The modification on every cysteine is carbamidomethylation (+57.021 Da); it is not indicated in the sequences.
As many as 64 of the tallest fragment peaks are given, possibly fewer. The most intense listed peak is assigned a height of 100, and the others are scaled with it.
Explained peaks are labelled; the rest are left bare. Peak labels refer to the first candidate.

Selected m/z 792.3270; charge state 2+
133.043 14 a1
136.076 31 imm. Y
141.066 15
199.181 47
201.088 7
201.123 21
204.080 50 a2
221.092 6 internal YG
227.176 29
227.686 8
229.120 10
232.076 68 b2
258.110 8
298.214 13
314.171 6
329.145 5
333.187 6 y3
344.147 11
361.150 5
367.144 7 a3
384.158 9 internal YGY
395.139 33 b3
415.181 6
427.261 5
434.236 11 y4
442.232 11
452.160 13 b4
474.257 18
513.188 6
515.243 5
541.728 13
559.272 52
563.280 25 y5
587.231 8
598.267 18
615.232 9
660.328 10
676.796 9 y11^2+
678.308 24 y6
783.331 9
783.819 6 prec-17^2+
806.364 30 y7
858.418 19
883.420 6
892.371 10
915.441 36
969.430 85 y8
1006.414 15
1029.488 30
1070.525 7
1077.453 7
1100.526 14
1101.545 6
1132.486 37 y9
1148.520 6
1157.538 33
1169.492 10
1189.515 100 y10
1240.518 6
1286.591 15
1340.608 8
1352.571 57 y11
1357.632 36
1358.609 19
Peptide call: CAYGYYQDETTGR
Chance of being right: 0.99
Not ruled out: -
Mods: only the fixed ones; Calculated mass: 1582.6358 Da; Error: +2.3 ppm; Backbone bonds with an ion: 9 of 12; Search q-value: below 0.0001; From protein: Tumor necrosis factor receptor superfamily member 16 (NGFR, P08138); Taxon: Homo sapiens; Order not shown by the fragments: C1-A2, T11-R13
Likely also present: IIAEGANGPTTPEADK (2+, m/z 792.40): 227.176 b2, 298.214 b3, 559.272 y5, 858.418 y8, 915.441 y9, 1029.488 y10, 1100.526 y11, 1157.538 y12, 1286.591 y13, 1357.632 y14

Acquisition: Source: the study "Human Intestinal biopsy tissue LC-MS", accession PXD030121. Sample origin: Homo sapiens. Sample conditions: material: colon biopsy tissue; clinical group: severe ulcerative colitis; treatment: none (no infliximab history). Proteolytic enzyme: trypsin. The instrument was Orbitrap Exploris 480, and the fragmentation method was HCD.